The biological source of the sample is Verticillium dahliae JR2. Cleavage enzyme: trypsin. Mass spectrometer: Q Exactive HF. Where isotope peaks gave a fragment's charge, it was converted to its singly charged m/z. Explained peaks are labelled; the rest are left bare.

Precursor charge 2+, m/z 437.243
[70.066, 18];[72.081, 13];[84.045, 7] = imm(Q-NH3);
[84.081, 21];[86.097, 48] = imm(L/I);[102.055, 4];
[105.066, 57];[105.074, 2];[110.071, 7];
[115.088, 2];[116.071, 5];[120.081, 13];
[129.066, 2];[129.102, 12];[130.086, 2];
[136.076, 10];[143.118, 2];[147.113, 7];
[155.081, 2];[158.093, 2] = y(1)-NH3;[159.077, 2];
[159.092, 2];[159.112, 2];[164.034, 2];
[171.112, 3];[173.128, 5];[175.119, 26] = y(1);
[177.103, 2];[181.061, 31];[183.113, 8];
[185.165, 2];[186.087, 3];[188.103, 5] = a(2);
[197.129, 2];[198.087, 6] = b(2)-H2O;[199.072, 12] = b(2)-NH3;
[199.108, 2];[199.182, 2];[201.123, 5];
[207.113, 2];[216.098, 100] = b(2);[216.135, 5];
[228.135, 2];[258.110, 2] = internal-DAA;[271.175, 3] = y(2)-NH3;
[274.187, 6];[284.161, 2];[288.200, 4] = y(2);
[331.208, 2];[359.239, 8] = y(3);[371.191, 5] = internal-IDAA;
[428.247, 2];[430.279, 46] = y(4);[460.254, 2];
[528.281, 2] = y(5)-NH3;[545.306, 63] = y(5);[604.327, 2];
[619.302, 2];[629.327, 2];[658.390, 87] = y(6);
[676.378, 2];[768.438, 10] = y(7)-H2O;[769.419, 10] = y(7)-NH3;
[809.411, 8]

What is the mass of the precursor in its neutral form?
872.471 Da, found by subtracting 1.00728 from the m/z and multiplying the difference by 2.

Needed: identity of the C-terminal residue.
The residue is arginine (R).

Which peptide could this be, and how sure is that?
SQIDAALR (confident)

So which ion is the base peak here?
m/z 216.098, ion b(2), the first 2 residues (SQ), charge 1+.

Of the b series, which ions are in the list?
b2.